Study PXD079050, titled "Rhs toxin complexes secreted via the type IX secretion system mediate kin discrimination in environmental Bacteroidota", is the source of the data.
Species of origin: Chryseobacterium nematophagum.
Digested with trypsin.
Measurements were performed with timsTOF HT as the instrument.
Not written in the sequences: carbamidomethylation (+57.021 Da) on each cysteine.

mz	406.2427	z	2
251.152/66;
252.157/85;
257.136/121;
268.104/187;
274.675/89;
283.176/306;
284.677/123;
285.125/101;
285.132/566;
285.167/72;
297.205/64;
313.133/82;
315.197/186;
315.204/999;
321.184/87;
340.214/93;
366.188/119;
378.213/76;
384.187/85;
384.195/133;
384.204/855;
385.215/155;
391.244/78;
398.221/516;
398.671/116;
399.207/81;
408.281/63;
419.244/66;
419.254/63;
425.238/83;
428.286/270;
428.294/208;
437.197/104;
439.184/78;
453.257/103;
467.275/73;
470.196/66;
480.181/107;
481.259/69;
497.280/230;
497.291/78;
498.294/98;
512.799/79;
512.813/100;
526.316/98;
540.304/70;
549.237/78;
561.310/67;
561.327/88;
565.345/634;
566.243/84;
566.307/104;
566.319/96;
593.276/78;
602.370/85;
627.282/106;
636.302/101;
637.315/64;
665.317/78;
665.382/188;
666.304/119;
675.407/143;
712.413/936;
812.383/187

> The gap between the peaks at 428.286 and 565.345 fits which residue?
The spacing of 137.059 matches histidine (H), whose residue mass is 137.059.

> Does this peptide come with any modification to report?
No, there is none to report.

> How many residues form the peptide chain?
The peptide has 7 residues.

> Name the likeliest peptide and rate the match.
VFHIPAK (0.95)

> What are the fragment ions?
m/z 315.204: y3
m/z 712.413: y6
m/z 384.204: b3
m/z 565.345: y5
m/z 285.132: internal FH
m/z 398.221: internal FHI
m/z 283.176: y5^2
m/z 428.286: y4
m/z 665.382: b6
m/z 366.188: b3-H2O
m/z 497.291: b4
m/z 251.152: internal HI
m/z 419.244: internal HIPA

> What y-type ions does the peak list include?
y3, y4, y5 and y6.